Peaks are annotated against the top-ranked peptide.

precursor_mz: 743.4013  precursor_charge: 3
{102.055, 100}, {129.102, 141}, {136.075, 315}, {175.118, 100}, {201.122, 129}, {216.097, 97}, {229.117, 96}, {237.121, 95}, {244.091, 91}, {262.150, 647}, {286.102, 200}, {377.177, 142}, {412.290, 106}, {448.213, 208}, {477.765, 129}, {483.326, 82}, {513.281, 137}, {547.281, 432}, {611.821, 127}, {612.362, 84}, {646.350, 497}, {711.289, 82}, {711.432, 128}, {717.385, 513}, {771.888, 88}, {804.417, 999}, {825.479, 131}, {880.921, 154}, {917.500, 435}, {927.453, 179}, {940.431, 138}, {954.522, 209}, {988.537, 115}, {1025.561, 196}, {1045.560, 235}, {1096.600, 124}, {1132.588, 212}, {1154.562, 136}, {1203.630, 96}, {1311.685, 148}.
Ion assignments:
175.118 y1
262.150 y2
377.177 y3
448.213 y4
547.281 y5
646.350 y6
717.385 y7
804.417 y8
917.500 y9
988.537 y10
1045.560 y11
1132.588 y12
1203.630 y13
412.290 b4
483.326 b5
711.432 b7
825.479 b8
954.522 b9
477.765 b9^2
1025.561 b10
513.281 b10^2
1096.600 b11
1311.685 b14
216.097 y4-17^2
611.821 b13-18^2
201.122 internal-LS
229.117 internal-EV
244.091 internal-NE
102.055 imm. E
Candidate: KAIVAEVNEAASGALSAVVADSR
Probability correct: 99%
PTMs: none
Calculated mass: 2227.1808 Da
Explained intensity: 81%
Bond coverage: 18 of 22
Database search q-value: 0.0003
From protein: Large ribosomal subunit protein uL10 (rplJ, Q9KV32)
Residues: 9-31
Taxon: Vibrio cholerae
Precursor neutral mass: 2227.182 Da
Order not shown by the fragments: K1-V4, E6-V7

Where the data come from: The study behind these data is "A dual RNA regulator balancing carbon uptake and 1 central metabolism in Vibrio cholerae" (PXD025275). The sample derives from Vibrio cholerae O1 biovar El Tor str. N16961. Conditions of this sample: material: cell lysate immunoprecipitate; genotype: wild type with empty vector control; treatment: anti-FLAG pull-down; medium: LB; time: mid-log phase. The peptides come from proteins digested with trypsin. Acquired on Q Exactive Plus with HCD.